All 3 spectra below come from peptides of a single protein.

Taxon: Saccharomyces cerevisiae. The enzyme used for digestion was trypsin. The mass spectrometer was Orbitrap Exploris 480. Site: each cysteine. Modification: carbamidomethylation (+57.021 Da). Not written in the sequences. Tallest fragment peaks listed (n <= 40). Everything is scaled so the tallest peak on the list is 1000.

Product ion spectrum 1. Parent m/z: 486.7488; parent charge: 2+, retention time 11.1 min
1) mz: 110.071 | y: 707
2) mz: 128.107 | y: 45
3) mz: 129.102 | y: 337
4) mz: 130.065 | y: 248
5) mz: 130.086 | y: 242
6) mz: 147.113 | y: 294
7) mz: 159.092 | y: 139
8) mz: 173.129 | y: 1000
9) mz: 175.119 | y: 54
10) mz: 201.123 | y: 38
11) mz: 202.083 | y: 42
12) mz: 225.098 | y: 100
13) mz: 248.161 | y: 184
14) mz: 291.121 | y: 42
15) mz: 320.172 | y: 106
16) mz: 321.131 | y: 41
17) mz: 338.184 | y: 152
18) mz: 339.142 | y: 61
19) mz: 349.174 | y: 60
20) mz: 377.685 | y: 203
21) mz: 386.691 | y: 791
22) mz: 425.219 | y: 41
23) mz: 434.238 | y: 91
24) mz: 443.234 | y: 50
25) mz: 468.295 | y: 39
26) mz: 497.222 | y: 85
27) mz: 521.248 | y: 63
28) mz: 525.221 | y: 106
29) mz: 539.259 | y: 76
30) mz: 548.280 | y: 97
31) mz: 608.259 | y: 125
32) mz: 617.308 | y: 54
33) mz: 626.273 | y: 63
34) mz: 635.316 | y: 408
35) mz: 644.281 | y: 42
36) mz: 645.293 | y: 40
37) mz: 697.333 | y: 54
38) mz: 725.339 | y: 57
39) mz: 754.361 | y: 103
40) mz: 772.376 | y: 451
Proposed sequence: SIHSNWTK
Posterior probability: 99%
Identified fragments: 147.113 y1; 248.161 y2; 434.238 y3; 548.280 y4; 635.316 y5; 772.376 y6; 386.691 y6++; 443.234 y7++; 201.123 b2; 338.184 b3; 425.219 b4; 539.259 b5; 725.339 b6; 129.102 y1-H2O; 130.086 y1-NH3; 617.308 y5-H2O; 754.361 y6-H2O; 377.685 y6-H2O++; 320.172 b3-H2O; 521.248 b5-H2O; 173.129 a2; 202.083 internal SN; 225.098 internal HS; 321.131 internal HSN-H2O; 339.142 internal HSN; 525.221 internal HSNW; 110.071 imm(H); 159.092 imm(W)

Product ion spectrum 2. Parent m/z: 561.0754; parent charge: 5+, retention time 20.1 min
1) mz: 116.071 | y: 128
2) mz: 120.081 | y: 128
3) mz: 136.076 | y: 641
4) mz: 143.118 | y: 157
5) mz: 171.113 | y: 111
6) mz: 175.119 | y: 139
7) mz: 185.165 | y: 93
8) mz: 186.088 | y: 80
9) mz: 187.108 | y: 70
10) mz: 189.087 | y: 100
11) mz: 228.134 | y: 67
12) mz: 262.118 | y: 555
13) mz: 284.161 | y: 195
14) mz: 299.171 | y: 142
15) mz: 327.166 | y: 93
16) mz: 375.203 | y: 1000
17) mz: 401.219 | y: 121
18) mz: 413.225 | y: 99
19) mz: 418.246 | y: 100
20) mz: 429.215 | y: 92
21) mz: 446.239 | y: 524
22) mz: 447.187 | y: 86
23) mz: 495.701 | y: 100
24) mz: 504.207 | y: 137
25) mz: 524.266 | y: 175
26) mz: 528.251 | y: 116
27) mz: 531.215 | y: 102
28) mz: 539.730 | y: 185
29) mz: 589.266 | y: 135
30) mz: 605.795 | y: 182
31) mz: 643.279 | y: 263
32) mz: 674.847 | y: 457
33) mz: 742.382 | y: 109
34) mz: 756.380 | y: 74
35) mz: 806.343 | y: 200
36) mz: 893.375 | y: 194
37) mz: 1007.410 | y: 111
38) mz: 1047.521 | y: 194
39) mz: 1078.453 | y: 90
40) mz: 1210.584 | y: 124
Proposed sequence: STIPNKVHELNDYIVANSYDDTHR
Posterior probability: 99%
Identified fragments: 175.119 y1; 413.225 y3; 528.251 y4; 643.279 y5; 806.343 y6; 893.375 y7; 447.187 y7++; 1007.410 y8; 504.207 y8++; 1078.453 y9; 539.730 y9++; 589.266 y10++; 189.087 b2; 674.847 b12++; 756.380 b13++; 495.701 y8-NH3++; 531.215 y9-NH3++; 284.161 b3-H2O; 143.118 internal VA-CO; 171.113 internal VA; 186.088 internal AN; 228.134 internal LN; 136.076 imm(Y)

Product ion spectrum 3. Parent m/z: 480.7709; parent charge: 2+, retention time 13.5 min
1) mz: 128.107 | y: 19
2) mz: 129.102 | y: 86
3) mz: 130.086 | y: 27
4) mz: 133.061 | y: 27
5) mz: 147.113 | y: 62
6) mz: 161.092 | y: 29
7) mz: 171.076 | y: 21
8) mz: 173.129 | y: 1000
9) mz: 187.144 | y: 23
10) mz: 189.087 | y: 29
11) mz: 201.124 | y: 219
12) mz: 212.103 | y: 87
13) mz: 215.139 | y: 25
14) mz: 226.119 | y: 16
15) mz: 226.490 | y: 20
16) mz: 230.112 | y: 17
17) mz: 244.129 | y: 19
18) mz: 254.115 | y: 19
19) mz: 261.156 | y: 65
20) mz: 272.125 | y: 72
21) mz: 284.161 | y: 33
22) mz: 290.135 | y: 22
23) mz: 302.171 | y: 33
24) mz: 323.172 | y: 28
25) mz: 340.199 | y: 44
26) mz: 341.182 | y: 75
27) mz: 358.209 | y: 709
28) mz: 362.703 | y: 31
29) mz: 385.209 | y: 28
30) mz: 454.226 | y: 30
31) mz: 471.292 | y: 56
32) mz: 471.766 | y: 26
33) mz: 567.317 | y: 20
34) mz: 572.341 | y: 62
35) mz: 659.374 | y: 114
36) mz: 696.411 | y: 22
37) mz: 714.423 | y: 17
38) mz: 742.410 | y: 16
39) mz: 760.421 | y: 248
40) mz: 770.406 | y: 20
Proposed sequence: SLTSTIPNK
Posterior probability: 99%
Identified fragments: 147.113 y1; 261.156 y2; 358.209 y3; 471.292 y4; 572.341 y5; 659.374 y6; 760.421 y7; 201.124 b2; 302.171 b3; 129.102 y1-H2O; 130.086 y1-NH3; 244.129 y2-NH3; 340.199 y3-H2O; 341.182 y3-NH3; 742.410 y7-H2O; 284.161 b3-H2O; 173.129 a2; 471.766 precursor-H2O++; 161.092 internal TS-CO; 171.076 internal TS-H2O; 187.144 internal LT-CO; 189.087 internal TS; 212.103 internal PN; 215.139 internal LT; 272.125 internal TST-H2O; 290.135 internal TST

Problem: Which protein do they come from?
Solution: DNA polymerase alpha-binding protein (CTF4, Q01454).

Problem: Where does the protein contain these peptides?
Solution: SLTSTIPNK (164-172), STIPNKVHELNDYIVANSYDDTHR (167-190), SIHSNWTK (561-568).

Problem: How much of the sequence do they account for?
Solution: That is 35 of 927 residues, so 4%.